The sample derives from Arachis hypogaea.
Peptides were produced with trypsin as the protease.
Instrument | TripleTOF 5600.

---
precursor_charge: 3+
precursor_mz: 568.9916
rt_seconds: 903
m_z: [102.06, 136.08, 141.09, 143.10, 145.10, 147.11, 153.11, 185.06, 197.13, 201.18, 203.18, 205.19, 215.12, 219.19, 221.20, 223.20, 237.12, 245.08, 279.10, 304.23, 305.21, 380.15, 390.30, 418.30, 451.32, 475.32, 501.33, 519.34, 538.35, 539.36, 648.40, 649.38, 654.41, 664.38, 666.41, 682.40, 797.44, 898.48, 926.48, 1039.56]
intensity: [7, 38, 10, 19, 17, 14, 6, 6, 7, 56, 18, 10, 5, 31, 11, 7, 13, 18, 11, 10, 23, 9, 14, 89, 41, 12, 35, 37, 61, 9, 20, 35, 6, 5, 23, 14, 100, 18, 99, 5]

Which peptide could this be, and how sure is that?
1. [iTRAQ8plex]-LTYDEIQSK[iTRAQ8plex] (99%)

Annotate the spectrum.
ion	m/z
y1+	451.32
y2+	538.35
y3+	666.41
b1+	418.30
b2+	519.34
b3+	682.40
b4+	797.44
b5+	926.48
b6+	1039.56
y3-H2O+	648.40
y3-NH3+	649.38
b2-H2O+	501.33
a1+	390.30
a3+	654.41
a5+	898.48
internal DE	245.08
internal YD	279.10
internal TYD	380.15
E immonium	102.06
Y immonium	136.08
cleaved tag	305.21

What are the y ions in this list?
y1, y2 and y3.

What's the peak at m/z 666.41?
That peak, m/z 666.41, is y3+: the last 3 residues (QSK), charge 1+.